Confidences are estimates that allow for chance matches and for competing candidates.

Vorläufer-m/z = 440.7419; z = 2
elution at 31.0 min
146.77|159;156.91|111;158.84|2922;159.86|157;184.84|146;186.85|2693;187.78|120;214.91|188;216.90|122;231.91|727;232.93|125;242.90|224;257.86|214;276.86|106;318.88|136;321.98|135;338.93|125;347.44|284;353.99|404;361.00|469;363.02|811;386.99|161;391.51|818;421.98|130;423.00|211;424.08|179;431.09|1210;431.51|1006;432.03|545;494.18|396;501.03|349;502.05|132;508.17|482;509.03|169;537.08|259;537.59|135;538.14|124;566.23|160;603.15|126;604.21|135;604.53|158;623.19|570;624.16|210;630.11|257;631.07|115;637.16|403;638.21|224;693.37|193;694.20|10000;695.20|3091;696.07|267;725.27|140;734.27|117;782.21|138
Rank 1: SVAEAYLK
Certainty: probable, 95%
Mods: none; Formula: C40H65N9O13; Mass error: -1.1 ppm; Backbone bonds with an ion: 4 of 7; Neutral mass: 879.469 Da; Residues the ladder does not order: S1-V2, Y6-K8
Annotation: y3 = 423.00, y4 = 494.18, y5 = 623.19, y6 = 694.20, y6++ = 347.44, b2 = 186.85, b3 = 257.86, y2-NH3 = 242.90, a2 = 158.84, p-H2O++ = 431.51, y5 13C = 624.16, y6 13C = 695.20

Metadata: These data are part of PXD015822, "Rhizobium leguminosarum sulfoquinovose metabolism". The sample was taken from Rhizobium cf. leguminosarum. Recorded for this sample: material: whole cell lysate; treatment: sulfoquinovose. Cleavage enzyme: trypsin. Which instrument and fragmentation? LTQ Orbitrap Elite and CID. Expect fragment mass errors of up to 0.5 m/z.